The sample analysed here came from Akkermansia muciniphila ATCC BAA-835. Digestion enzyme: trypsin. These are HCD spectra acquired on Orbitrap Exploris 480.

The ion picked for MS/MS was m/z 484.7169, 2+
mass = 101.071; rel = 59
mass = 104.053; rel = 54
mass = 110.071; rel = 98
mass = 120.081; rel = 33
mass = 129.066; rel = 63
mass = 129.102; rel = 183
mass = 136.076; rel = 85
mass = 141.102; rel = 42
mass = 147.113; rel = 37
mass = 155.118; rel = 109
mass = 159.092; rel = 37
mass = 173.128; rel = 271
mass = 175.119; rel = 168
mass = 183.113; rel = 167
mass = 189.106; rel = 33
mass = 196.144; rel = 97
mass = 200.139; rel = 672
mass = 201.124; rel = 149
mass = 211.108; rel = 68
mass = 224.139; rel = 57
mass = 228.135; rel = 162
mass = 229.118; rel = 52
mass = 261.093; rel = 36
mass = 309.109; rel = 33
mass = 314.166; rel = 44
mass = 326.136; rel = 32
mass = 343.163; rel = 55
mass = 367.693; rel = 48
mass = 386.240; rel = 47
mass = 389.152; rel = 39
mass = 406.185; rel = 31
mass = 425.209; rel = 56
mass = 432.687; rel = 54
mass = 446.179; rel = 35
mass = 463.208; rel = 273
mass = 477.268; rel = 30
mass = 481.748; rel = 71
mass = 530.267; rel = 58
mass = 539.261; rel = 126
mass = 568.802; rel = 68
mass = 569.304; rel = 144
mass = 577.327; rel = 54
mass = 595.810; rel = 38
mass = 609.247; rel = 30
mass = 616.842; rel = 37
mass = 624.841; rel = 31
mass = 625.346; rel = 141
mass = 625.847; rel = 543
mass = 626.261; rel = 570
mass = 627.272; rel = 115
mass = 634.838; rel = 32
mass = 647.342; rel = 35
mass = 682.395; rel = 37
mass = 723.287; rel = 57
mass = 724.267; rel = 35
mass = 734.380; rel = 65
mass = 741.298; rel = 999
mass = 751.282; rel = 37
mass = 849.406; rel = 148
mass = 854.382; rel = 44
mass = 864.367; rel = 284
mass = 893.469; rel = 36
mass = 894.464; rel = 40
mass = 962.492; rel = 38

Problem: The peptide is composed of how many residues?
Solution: The peptide has 8 residues.

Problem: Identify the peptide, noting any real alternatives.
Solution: NLDYGQCR 99%

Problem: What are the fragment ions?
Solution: 101.07 = imm Q | 136.08 = imm Y | 175.12 = y1 | 200.14 = a2 | 201.12 = internal-LD-CO | 211.11 = b2-NH3 | 228.14 = b2 | 229.12 = internal-LD | 326.14 = b3-NH3 | 343.16 = b3 | 406.19 = y3 | 446.18 = y4-NH3 | 463.21 = y4 | 609.25 = y5-NH3 | 723.29 = y6-H2O | 724.27 = y6-NH3 | 741.30 = y6 | 854.38 = y7